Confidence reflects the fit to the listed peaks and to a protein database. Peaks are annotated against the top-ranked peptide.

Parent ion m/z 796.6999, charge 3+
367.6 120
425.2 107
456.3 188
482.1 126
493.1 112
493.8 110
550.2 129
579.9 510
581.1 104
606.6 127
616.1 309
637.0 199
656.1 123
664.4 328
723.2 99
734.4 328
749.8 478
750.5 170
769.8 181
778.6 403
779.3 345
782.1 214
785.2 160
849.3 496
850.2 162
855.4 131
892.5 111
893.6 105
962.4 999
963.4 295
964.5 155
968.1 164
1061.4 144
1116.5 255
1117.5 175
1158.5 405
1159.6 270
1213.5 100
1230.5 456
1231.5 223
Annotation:
| m/z | ion |
|---|---|
| 962.4 | y8 |
| 579.9 | y10++ |
| 849.3 | y7 |
| 749.8 | y20+++ |
| 1230.5 | b11 |
| 1158.5 | y10 |
| 664.4 | b12++ |
| 734.4 | y6 |
| 616.1 | b11++ |
| 963.4 | y8 M+1 |
| 1159.6 | y10 M+1 |
| 1116.5 | b10 |
| 1231.5 | b11 M+1 |
| 637.0 | y11++ |
| 456.3 | y4 |
| 1117.5 | b10 M+1 |
| 850.2 | y7 M+1 |
| 785.2 | y14++ |
| 1061.4 | y9 |
| 367.6 | y6++ |
| 425.2 | y7++ or y11+++ |
| 1213.5 | b11-NH3 |
Candidates:
1. (+26.02)-DSFDDRGPSLNPVLDYDHGSR - long shot, 35%
Observed mass: 2387.078 Da

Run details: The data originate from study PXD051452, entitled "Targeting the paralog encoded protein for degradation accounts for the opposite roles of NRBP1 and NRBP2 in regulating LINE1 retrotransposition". Species of origin: Homo sapiens. The peptides result from digestion with trypsin. Expect fragment mass errors of up to 0.5 m/z.